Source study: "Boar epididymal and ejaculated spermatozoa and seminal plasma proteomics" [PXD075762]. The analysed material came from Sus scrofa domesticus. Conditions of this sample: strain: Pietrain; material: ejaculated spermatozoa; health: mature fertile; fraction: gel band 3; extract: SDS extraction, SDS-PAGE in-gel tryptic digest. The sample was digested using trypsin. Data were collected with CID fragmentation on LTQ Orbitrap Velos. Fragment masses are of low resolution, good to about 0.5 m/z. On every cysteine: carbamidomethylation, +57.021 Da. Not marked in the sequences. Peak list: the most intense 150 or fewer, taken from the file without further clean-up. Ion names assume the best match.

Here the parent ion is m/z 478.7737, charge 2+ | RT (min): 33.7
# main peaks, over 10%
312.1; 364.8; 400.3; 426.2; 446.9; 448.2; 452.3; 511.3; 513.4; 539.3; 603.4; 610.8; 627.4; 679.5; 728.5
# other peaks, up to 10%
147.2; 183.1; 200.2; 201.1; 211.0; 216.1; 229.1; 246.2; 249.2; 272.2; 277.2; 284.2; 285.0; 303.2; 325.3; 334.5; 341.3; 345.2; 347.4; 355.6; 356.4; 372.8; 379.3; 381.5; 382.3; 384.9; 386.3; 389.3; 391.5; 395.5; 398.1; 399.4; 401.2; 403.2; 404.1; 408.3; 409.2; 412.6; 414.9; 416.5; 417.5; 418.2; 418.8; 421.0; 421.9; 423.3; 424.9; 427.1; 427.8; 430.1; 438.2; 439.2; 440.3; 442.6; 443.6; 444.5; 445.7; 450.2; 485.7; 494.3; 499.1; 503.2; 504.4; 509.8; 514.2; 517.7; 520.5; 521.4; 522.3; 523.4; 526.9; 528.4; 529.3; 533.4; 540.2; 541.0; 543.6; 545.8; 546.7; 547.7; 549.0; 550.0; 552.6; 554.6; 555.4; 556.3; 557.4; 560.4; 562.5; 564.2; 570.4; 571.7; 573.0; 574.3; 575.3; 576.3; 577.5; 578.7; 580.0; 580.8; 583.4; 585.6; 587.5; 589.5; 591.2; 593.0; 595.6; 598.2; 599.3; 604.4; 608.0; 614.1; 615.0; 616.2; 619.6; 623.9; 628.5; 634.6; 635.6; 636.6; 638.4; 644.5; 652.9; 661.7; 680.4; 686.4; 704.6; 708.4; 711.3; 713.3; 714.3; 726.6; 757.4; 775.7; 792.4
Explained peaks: y(1)+ +K at 147.2; y(2)+ +V at 246.2; y(3)+ +G at 303.2; y(4)+ +P at 400.3; y(5)+ +I at 513.4; y(6)+ +N at 627.4; y(7)+ +T at 728.5; y(7)++ at 364.8; b(5)+ at 557.4; b(3)-H2O+ at 312.1; b(4)-H2O+ at 426.2; b(5)-H2O+ at 539.3; y(4)+ M+1 at 401.2; b(4)-H2O+ M+1 at 427.1; y(5)+ M+1 at 514.2; b(5)-H2O+ M+1 at 540.2; y(6)+ M+1 at 628.5
Suggested sequence: EVTNIPGVK [firm]
Chemical formula: C42H73N11O14
Intensity explained: 37%
Cleavages seen: 7 of 8
Neutral mass: 955.533 Da
Order not fixed by the main ion series: E1-V2